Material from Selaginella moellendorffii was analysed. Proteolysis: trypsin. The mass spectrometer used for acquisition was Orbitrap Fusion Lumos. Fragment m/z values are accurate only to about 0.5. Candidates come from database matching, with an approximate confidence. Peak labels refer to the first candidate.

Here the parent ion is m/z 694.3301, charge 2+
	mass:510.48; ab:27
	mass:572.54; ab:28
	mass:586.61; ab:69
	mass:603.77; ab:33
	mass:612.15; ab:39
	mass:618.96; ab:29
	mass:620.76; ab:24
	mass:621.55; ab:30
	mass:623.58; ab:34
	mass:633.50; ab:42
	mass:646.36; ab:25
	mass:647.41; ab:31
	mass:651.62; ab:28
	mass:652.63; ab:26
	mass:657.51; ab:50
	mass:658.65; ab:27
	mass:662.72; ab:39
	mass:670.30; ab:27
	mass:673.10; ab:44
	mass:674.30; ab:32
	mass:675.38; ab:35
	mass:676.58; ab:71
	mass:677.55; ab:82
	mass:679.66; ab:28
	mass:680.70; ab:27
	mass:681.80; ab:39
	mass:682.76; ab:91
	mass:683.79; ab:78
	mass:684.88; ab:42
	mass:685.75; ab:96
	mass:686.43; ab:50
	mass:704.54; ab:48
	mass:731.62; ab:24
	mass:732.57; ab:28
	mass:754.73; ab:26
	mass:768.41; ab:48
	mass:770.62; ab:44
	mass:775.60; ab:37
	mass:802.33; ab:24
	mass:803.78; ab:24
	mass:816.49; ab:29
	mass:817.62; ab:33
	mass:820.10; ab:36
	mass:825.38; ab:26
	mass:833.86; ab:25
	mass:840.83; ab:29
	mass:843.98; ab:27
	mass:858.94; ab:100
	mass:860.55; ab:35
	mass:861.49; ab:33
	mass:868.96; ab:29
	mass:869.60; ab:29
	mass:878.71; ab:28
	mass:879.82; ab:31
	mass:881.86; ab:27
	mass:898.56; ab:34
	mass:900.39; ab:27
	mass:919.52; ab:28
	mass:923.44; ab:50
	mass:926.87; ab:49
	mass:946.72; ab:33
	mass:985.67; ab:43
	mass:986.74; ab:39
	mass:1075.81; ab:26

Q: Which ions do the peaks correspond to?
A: [(510.48, "y4"), (657.51, "y5"), (770.62, "y6"), (898.56, "y7"), (985.67, "y8"), (586.61, "y9²⁺"), (731.62, "b6"), (878.71, "b7"), (685.75, "prec-H2O²⁺"), (658.65, "y5 isotope")]

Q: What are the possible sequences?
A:
1) DTWSQLFEFSK (secure, 99%)

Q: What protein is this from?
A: Defective in cullin neddylation protein (SELMODRAFT_403971, D8QT57), residues 196 to 206.